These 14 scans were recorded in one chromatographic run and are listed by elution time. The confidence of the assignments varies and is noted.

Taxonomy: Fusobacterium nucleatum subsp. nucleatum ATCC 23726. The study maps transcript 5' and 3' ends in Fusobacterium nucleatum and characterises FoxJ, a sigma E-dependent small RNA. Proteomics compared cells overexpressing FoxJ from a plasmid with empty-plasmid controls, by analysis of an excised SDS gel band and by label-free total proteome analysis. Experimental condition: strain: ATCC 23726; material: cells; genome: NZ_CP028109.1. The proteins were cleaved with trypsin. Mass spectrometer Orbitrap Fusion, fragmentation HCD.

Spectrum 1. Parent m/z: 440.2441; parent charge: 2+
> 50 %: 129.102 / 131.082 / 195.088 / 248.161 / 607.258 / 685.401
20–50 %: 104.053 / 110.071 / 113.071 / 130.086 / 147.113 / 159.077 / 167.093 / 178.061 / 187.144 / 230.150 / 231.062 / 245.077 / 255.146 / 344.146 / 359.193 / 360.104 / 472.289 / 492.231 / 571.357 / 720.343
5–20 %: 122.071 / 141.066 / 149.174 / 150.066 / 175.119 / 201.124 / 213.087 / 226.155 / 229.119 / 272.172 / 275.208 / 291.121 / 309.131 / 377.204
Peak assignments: 110.071 H immonium; 167.093 a2; 175.119 y1; 195.088 b2; 255.146 y2-NH3; 272.172 y2; 291.121 b3-H2O; 309.131 b3; 472.289 y4; 571.357 y5; 685.401 y6
Assignment: GHNVVTPR - very strong, 99%

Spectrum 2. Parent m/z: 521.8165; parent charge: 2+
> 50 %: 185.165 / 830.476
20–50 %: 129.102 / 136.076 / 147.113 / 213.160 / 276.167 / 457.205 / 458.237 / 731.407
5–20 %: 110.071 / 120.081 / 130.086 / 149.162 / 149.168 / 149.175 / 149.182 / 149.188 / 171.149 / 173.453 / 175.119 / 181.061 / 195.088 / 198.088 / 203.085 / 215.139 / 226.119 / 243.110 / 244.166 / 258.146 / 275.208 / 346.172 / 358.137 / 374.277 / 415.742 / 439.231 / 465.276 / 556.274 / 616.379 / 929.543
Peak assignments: 129.102 y1-H2O; 130.086 y1-NH3; 147.113 y1; 185.165 a2; 213.160 b2; 243.110 internal-NQ; 275.208 y2; 358.137 internal-N[+0.9840]NQ; 374.277 y3; 415.742 y7 2+; 457.205 internal-VN[+0.9840]NQ; 465.276 y8 2+; 616.379 y5; 731.407 y6; 830.476 y7; 929.543 y8
Assignment: LVVN[+0.9840]NQVKK - very strong, 98%

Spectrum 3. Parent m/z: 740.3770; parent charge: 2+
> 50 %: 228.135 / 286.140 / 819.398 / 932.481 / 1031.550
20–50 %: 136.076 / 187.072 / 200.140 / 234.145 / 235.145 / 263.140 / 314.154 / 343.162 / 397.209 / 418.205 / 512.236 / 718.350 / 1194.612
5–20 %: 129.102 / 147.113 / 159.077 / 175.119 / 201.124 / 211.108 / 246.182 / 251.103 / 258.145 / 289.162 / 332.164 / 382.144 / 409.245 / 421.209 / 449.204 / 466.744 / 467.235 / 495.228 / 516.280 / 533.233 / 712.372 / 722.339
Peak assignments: 136.076 Y immonium; 159.077 a2; 175.119 y1; 187.072 b2; 235.145 internal-VY-CO; 258.145 a3; 263.140 internal-VY; 286.140 b3; 289.162 y3; 418.205 y4; 421.209 a4; 449.204 b4; 466.744 y8 2+; 516.280 y9 2+; 533.233 y5; 718.350 y6; 819.398 y7; 932.481 y8; 1031.550 y9; 1194.612 y10
Assignment: GEVYVLTK[+57.0215]DEGGR - moderate, 75%

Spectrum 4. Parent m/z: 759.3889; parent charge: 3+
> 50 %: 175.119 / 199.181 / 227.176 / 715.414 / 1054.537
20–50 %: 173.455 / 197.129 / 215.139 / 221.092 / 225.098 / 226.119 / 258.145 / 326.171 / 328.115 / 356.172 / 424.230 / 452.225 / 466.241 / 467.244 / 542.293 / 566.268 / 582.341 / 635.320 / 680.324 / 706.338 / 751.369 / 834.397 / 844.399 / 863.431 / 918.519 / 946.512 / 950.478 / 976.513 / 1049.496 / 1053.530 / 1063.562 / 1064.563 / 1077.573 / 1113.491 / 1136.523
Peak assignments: 199.181 a2; 227.176 b2; 258.145 y2-H2O; 356.172 internal-FAH; 582.341 b5; 844.399 y7; 1054.537 y9
Assignment: LLFAHIGTAHC[+57.0215]PIC[+57.0215]HTAVEK isolated at M+1 - weak, 60%

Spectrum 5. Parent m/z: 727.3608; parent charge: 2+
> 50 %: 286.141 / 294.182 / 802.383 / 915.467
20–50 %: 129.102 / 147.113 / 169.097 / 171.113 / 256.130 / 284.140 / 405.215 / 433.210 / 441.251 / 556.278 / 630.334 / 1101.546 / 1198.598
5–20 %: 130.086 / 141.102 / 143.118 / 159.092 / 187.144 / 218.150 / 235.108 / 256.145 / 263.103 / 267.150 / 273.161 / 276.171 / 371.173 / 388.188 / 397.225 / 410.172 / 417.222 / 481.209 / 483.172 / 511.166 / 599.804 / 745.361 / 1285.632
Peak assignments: 141.102 a2; 159.092 W immonium; 169.097 b2; 256.130 b3; 286.141 internal-LGD; 371.173 internal-SPW; 397.225 internal-PWL; 417.222 y4; 599.804 y11 2+; 630.334 y6; 745.361 y7; 802.383 y8; 915.467 y9; 1101.546 y10; 1198.598 y11; 1285.632 y12
Assignment: PASPWLGDNVNAGR - very strong, 99%

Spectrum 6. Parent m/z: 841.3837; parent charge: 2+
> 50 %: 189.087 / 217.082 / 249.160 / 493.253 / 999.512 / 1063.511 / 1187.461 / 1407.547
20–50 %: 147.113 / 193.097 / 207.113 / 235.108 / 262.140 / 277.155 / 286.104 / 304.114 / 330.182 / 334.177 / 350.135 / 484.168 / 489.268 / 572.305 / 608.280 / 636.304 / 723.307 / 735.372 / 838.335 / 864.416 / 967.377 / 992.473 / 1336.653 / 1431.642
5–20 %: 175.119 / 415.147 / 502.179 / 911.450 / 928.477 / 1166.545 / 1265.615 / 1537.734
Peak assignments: 147.113 y1; 189.087 a2; 217.082 b2; 286.104 internal-TDS-H2O; 304.114 internal-TDS; 415.147 b4-H2O; 489.268 y4; 502.179 b5-H2O; 572.305 y5-CH4SO; 636.304 y5; 735.372 y6; 864.416 y7; 928.477 y8-CH4SO; 992.473 y8; 999.512 y9-CH4SO; 1063.511 y9
Assignment: SETDSVAQEVM[+15.9949]NEVK - very strong, 99%

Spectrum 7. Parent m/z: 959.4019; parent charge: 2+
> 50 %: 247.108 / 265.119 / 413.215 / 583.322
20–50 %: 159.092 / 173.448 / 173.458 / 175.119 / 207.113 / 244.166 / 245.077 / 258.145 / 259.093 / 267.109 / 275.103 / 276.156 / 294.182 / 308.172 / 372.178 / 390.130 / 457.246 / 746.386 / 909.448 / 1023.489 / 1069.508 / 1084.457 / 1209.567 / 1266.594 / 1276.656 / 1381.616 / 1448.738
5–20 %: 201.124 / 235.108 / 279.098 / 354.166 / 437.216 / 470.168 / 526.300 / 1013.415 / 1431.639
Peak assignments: 159.092 W immonium; 245.077 internal-DE; 258.145 y2-H2O; 265.119 a2; 267.109 internal-HE; 275.103 b2-H2O; 276.156 y2; 279.098 internal-YD; 308.172 internal-GLH; 390.130 b3-H2O; 413.215 y3; 437.216 internal-GLHE; 526.300 y4; 583.322 y5; 746.386 y6; 909.448 y7; 1023.489 y8; 1209.567 y9; 1266.594 y10; 1381.616 y11
Assignment: EYDEN[+0.9840]GWNYYGLHEK - strong, 90%

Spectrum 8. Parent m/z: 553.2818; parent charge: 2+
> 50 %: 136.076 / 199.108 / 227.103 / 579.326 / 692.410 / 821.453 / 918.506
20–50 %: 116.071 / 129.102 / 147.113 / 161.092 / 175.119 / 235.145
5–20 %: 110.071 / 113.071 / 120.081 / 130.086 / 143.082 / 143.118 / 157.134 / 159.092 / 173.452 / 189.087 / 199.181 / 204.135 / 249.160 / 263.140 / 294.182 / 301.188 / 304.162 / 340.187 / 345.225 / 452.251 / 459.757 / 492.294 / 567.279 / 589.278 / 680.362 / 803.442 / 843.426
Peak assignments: 120.081 F immonium; 129.102 y1-H2O; 130.086 y1-NH3; 136.076 Y immonium; 147.113 y1; 235.145 a2; 263.140 b2; 294.182 y2; 452.251 y4; 567.279 y5; 680.362 y6; 843.426 y7
Assignment: VYYLN[+0.9840]GTFK - strong, 95%

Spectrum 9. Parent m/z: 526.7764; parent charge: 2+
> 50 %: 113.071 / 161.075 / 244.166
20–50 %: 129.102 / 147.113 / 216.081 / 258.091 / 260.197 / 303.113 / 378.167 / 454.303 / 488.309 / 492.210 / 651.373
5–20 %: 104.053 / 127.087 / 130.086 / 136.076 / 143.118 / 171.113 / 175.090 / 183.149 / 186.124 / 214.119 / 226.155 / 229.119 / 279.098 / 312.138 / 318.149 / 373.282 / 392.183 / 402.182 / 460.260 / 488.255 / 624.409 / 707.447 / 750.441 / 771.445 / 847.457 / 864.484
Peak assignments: 104.053 M immonium; 129.102 y1-H2O; 130.086 y1-NH3; 136.076 Y immonium; 147.113 y1; 161.075 a1; 260.197 y2; 303.113 b2; 373.282 y3; 378.167 internal-VYD; 392.183 internal-YDI; 402.182 b3; 488.309 y4; 492.210 internal-NVYD; 651.373 y5; 750.441 y6; 847.457 y7-NH3; 864.484 y7
Assignment: [+57.0215]-MNVYDIIK - strong, 85%; alternatively M[+57.0215]NVYDIIK - very weak, 5%

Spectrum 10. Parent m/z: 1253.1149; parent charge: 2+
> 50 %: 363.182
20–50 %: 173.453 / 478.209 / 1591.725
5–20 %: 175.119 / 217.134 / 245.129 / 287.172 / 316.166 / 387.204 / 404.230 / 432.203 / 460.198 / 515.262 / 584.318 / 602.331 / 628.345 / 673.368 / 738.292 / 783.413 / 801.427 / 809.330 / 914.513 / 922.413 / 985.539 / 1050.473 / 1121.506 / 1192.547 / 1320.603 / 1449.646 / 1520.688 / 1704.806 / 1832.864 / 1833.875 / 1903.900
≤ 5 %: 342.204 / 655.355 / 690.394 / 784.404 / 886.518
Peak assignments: 175.119 y1; 217.134 internal-PF-CO; 245.129 internal-PF; 287.172 b3; 316.166 internal-PFA; 363.182 y3; 387.204 internal-PFAA; 460.198 y4-H2O; 478.209 y4; 515.262 internal-PFAAQ; 584.318 b6-H2O; 602.331 b6; 628.345 internal-PFAAQI; 655.355 b7-H2O; 673.368 b7; 738.292 y6; 783.413 b8-H2O; 784.404 b8-NH3; 801.427 b8; 809.330 y7; 886.518 a9; 914.513 b9; 922.413 y8; 985.539 b10; 1050.473 y9; 1121.506 y10; 1192.547 y11; 1320.603 y12; 1449.646 y13; 1520.688 y14; 1591.725 y15; 1704.806 y16; 1832.864 y17; 1833.875 y17 M+1; 1903.900 y18
Assignment: KGTPFAAQIAAEQAAQIAMEN[+0.9840]GMR - very strong, 99%

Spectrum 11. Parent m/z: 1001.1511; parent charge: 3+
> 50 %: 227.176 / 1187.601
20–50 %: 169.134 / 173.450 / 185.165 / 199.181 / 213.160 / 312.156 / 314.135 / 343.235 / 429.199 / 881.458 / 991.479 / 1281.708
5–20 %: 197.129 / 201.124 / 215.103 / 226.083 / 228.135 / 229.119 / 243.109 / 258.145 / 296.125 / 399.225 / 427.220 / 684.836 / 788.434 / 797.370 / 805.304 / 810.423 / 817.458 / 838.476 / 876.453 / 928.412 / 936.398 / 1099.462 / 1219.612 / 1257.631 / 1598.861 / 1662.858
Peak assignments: 228.135 internal-LGG; 258.145 internal-GLS; 312.156 internal-PVD; 805.304 b7-H2O; 876.453 y7; 936.398 b8; 991.479 y8; 1099.462 b9; 1187.601 y10
Assignment: EGYETNEIYLGGLSSSLPVDVQEEMLK isolated at M+1 - weak, 60%

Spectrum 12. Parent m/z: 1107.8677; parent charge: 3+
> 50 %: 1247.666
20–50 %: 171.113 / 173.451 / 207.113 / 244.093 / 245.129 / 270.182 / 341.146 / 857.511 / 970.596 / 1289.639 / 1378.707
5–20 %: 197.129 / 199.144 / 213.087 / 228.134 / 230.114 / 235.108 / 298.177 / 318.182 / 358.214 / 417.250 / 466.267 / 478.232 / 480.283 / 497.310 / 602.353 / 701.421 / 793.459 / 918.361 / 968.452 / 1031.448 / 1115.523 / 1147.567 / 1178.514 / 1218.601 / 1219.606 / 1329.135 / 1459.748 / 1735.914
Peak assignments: 207.113 a2; 235.108 b2; 270.182 internal-IGV; 341.146 internal-PDQ; 602.353 y5; 701.421 y6; 857.511 y8; 918.361 b8; 970.596 y9; 1031.448 b9; 1178.514 b10
Assignment: SFTQDDSHIFM[+15.9949]TPDQVQDEIIGVVNLIDK isolated at M+1 - very weak, 35%; alternatively SFTQDDSHIFM[+15.9949]TPDQ[+0.9840]VQDEIIGVVNLIDK - very weak, 30%; alternatively SFTQDDSHIFM[+15.9949]TPDQVQ[+0.9840]DEIIGVVNLIDK - very weak, 25%

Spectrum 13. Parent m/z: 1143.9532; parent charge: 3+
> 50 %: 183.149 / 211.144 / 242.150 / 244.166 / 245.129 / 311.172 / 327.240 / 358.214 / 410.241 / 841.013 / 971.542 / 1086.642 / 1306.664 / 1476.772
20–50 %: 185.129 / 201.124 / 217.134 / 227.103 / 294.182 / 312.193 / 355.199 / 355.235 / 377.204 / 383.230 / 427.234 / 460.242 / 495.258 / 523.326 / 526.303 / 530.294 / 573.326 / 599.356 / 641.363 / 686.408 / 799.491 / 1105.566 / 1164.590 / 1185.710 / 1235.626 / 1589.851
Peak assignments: 185.129 b2; 242.150 b3; 244.166 y2; 311.172 internal-PVN; 327.240 a4; 355.199 y3-H2O; 355.235 b4; 358.214 internal-LPF; 383.230 internal-SVPV; 410.241 internal-VPVN; 460.242 y4; 573.326 y5; 599.356 b6; 641.363 internal-PFISVP; 686.408 y6; 799.491 y7; 971.542 y9
Assignment: LAGLPFISVPVNPTTGGVTASFAM[+15.9949]LGDIIISEPK isolated at M+1 - strong, 85%

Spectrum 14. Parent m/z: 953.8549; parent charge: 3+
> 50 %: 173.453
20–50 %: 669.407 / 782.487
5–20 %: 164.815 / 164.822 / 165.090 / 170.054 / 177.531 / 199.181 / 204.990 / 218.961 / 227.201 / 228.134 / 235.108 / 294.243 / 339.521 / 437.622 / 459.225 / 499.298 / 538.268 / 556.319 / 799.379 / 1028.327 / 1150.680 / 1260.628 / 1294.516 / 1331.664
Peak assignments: 499.298 y5; 556.319 y6; 669.407 y7; 782.487 y8
Assignment: MGYESAPLVGAAAATFGLISAVLIGGPLGR - weak, 60%